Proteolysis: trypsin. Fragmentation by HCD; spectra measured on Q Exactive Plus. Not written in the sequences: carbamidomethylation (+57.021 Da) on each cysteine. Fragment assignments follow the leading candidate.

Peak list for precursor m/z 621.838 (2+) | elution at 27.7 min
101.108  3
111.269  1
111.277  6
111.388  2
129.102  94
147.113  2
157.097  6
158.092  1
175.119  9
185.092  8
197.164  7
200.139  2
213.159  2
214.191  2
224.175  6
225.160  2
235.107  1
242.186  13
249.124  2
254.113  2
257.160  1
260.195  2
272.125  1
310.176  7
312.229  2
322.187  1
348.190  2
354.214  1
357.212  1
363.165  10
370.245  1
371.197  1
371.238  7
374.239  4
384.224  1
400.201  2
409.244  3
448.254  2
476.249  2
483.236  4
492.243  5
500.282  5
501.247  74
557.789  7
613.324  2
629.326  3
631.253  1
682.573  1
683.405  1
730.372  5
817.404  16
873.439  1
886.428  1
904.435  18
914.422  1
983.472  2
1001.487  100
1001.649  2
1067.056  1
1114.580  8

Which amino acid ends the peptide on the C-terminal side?
Arginine [R].

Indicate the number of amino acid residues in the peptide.
Number of residues: 11.

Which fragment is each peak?
m/z 1001.487: y9
m/z 501.247: y9++
m/z 904.435: y8
m/z 817.404: y7
m/z 242.186: b2
m/z 175.119: y1
m/z 185.092: internal-PS
m/z 1114.580: y10
m/z 557.789: y10++
m/z 371.238: y3
m/z 157.097: internal-PS-CO
m/z 224.175: b2-H2O
m/z 500.282: y4
m/z 730.372: y6
m/z 492.243: y9-H2O++
m/z 101.108: a1
m/z 629.326: y5
m/z 409.244: b4-NH3
m/z 613.324: parent-NH3++
m/z 983.472: y9-H2O
m/z 254.113: internal-PSS-H2O
m/z 400.201: y7-H2O++
m/z 225.160: b2-NH3
m/z 214.191: a2
m/z 886.428: y8-H2O
m/z 354.214: y3-NH3
m/z 631.253: internal-PSSTEE
m/z 257.160: y2-NH3
m/z 272.125: internal-PSS
m/z 158.092: y1-NH3

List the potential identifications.
KLPSSTEEPVR
Probability correct: 0.99

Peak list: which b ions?
b2.

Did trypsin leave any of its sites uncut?
Missed cleavage count: 1; located after K1.